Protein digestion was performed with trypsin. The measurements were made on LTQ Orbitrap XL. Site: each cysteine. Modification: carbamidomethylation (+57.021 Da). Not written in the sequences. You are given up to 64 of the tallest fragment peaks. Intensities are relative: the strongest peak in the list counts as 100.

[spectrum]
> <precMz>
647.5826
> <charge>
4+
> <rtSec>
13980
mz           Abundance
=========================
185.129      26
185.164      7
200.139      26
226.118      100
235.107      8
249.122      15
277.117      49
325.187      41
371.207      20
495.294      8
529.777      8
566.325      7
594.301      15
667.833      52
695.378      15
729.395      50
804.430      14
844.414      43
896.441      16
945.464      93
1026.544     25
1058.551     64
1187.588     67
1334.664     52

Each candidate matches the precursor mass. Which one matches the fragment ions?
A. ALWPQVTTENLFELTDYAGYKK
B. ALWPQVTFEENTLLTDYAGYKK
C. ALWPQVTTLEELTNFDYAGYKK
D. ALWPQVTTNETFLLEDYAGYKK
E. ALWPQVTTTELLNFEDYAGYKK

Option: A; peptide: ALWPQVTTENLFELTDYAGYKK. Matched b and y fragment ions: 15 for A, 11 for B, 8 for C, 8 for D and 8 for E.

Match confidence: confident, 99%
Ion assignments: y4 (495.294); y5 (566.325); y6 (729.395); y7 (844.414); y8 (945.464); y9 (1058.551); y9²⁺ (529.777); y10 (1187.588); y10²⁺ (594.301); y11 (1334.664); y11²⁺ (667.833); y15²⁺ (896.441); b2 (185.129); b3 (371.207); b6 (695.378); int(PQ) (226.118); int(YA) (235.107); int(FE-CO) (249.122); int(FE) (277.117); int(PQV) (325.187)